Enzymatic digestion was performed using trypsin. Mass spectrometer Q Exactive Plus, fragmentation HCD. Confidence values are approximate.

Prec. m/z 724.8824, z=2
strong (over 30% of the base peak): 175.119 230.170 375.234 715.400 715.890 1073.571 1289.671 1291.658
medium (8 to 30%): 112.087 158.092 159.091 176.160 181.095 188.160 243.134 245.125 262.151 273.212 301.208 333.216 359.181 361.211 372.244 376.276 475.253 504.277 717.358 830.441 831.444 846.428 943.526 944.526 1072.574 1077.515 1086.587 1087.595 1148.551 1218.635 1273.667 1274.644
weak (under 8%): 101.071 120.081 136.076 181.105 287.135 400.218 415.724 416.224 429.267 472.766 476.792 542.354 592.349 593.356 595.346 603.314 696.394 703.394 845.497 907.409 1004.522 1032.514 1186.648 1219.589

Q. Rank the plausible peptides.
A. [+229.1629]-AAGLC[+57.0215]SGWLER
P(correct): 99%
Not ruled out: none in contention

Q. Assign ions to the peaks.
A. 230.170: tag ion, 175.119: y1, 301.208: b1, 159.091: W immonium, 158.092: y1-NH3, 846.428: b7, 1148.551: y10, 112.087: R-NH3 immonium, 1274.644: b10, 372.244: b2, 273.212: a1, 1077.515: y9, 1004.522: a8, 542.354: b4, 287.135: y2-NH3, 907.409: y7, 1032.514: b8, 400.218: y3-NH3, 429.267: b3

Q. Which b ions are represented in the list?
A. b1, b2, b3, b4, b7, b8 and b10.

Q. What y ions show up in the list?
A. y1, y7, y9 and y10.